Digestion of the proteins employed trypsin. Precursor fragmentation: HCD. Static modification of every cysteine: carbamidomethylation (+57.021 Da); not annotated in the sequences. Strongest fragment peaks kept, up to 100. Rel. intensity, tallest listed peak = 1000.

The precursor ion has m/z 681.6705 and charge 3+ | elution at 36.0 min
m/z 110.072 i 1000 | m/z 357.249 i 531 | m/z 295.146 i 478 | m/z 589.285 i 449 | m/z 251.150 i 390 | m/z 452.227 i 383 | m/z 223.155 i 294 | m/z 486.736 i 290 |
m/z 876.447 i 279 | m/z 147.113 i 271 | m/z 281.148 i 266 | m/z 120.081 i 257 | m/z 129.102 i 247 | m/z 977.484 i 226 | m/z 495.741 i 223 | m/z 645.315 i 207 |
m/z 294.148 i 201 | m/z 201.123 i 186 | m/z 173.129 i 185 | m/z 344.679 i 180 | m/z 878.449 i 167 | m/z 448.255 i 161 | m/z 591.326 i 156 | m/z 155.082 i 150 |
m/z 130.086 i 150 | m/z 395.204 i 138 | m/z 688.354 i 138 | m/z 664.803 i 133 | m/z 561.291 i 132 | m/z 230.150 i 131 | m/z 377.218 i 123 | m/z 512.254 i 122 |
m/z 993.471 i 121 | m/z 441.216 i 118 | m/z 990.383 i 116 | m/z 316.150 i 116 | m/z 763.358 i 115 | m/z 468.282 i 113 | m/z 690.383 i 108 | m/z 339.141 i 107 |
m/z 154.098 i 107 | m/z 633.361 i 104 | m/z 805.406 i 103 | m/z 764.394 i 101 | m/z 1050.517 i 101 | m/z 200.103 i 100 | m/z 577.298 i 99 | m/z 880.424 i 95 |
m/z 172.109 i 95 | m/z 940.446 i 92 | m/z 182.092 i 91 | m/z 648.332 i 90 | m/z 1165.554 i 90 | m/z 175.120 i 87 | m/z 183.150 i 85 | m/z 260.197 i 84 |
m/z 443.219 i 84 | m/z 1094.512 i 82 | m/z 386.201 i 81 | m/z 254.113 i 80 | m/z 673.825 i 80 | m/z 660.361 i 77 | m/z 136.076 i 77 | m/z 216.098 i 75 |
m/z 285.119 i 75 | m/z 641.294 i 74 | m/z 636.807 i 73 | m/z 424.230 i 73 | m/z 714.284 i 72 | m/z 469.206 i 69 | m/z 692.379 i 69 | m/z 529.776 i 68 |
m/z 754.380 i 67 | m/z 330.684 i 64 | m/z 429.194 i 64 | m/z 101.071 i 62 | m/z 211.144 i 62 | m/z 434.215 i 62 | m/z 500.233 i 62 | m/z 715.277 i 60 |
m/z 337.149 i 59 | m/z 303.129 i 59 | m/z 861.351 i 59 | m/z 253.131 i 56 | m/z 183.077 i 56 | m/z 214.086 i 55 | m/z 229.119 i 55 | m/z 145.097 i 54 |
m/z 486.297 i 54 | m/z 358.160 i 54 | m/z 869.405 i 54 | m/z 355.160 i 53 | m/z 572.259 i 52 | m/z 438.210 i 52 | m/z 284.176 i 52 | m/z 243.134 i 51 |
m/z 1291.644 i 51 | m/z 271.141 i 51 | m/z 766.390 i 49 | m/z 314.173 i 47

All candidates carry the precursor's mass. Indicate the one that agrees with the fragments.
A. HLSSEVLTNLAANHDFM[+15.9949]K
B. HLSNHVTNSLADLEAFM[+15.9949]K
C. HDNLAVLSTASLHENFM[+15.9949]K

Choice B (HLSNHVTNSLADLEAFM[+15.9949]K).

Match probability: 99%
Peak identities:
147.113 y(1)
294.148 y(2)
441.216 y(3)
512.254 y(4)
641.294 y(5)
754.380 y(6)
869.405 y(7)
940.446 y(8)
251.150 b(2)
452.227 b(4)
589.285 b(5)
295.146 b(5)^2
688.354 b(6)
344.679 b(6)^2
395.204 b(7)^2
495.741 b(9)^2
645.315 b(12)^2
129.102 y(1)-18
130.086 y(1)-17
230.150 y(2)-64
377.218 y(3)-64
448.255 y(4)-64
577.298 y(5)-64
690.383 y(6)-64
805.406 y(7)-64
876.447 y(8)-64
434.215 b(4)-18
572.259 b(5)-17
386.201 b(7)-18^2
443.219 b(8)-18^2
486.736 b(9)-18^2
636.807 b(12)-17^2
223.155 a(2)
424.230 a(4)
561.291 a(5)
660.361 a(6)
173.129 int(LS-28)
201.123 int(LS)
216.098 int(TN)
229.119 int(DL)
243.134 int(LE)
285.119 int(TNS-18)
303.129 int(TNS)
314.173 int(LEA)
339.141 int(SNH)
358.160 int(DLE)
438.210 int(SNHV)
110.072 H immonium
120.081 F immonium